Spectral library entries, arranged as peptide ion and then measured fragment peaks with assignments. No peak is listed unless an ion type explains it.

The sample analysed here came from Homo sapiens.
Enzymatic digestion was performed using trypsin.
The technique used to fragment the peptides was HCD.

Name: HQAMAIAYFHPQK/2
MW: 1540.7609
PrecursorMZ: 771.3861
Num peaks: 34
110.071 65 imm H
136.075 16 imm Y
226.118 33 internal-PQ
248.113 17 b2-H2O
249.097 41 b2-NH3
258.143 7 y2-NH3
266.124 97 b2
319.150 21 b3-H2O
337.157 19 b3
354.210 6 y3-H2O
372.223 100 y3
468.201 13 b4
491.274 10 y4-H2O
509.282 19 y4
539.238 20 b5
585.774 6 b10^2
652.317 19 b6
656.354 8 y5
698.336 8 b12^2
702.855 10 y12^2
703.357 11 y12^2 M+1
723.360 14 b7
762.376 12 precursor-H2O^2
886.414 10 b8
890.450 34 y7
1003.534 19 y8
1033.495 21 b9
1074.574 24 y9
1142.549 10 a10
1170.549 31 b10
1205.613 28 y10
1276.647 79 y11
1387.677 7 y12-NH3
1404.707 17 y12
Probability correct: 99%

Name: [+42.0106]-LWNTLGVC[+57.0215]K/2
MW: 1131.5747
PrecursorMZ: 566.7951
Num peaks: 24
128.107 100 a1
129.102 25 y1-H2O
130.086 10 y1-NH3
133.043 11 imm C(cam)
147.113 16 y1
159.091 34 imm W
215.138 5 internal-TL
216.097 9 internal-NT
272.160 5 internal-TLG
289.133 14 y2-H2O
290.116 9 y2-NH3
301.130 8 internal-WN
307.143 87 y2
314.186 32 a2
317.127 7 internal-GVC[+57.0215]
324.170 14 b2-H2O
329.181 5 internal-NTL
342.181 14 b2
386.203 21 internal-NTLG
402.178 4 internal-WNT
406.211 12 y3
463.232 52 y4
539.261 5 b4-H2O
826.447 4 b7
Probability correct: 99%